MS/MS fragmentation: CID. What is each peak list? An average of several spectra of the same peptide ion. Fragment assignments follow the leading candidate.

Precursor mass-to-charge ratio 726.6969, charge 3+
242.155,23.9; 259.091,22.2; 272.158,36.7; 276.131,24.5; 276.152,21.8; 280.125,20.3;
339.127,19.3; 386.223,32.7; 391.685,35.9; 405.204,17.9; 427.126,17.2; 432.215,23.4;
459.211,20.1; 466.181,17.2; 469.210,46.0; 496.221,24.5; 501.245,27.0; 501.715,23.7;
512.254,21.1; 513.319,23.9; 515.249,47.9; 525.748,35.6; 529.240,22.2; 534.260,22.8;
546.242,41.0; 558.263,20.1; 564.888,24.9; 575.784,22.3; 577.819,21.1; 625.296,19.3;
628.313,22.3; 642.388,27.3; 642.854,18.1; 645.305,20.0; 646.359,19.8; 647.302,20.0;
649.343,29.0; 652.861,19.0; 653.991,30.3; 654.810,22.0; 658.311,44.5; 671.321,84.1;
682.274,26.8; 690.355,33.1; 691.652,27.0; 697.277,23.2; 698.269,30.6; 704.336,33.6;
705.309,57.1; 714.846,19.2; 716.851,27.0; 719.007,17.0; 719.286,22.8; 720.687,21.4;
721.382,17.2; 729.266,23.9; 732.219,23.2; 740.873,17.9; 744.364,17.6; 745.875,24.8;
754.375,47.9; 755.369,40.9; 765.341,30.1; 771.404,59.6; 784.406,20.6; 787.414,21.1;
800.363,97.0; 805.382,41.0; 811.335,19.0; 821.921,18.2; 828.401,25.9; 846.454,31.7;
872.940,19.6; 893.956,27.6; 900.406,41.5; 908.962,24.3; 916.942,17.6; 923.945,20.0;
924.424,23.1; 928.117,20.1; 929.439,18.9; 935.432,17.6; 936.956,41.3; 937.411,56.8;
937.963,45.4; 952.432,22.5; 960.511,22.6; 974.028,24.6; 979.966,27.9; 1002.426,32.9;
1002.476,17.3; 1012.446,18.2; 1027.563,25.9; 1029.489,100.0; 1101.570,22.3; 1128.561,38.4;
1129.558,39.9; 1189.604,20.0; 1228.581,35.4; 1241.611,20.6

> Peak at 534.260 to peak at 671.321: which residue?
With a residue mass of 137.059, histidine (H) matches the gap of 137.061.

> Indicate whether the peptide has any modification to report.
Yes, as follows: oxidation on W2.

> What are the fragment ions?
y6-H2O++ (391.69), y7++ (469.21), b8++ (515.25), y8++ (525.75), y4 (534.26), b5 (658.31), y5 (671.32), y11++ (704.34), precursor-H2O+++ (720.69), b12-NH3++ (745.88), b12++ (754.38), b6 (771.40), y6 (800.36), b15++ (936.96), y7 (937.41), b16++ (1002.48), b8-NH3 (1012.45), b8 (1029.49), b9 (1128.56), b9 M+1 (1129.56), b10 (1241.61)

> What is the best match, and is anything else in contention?
1. RW[Oxidation]DALLEEVIHEHVEMR | firm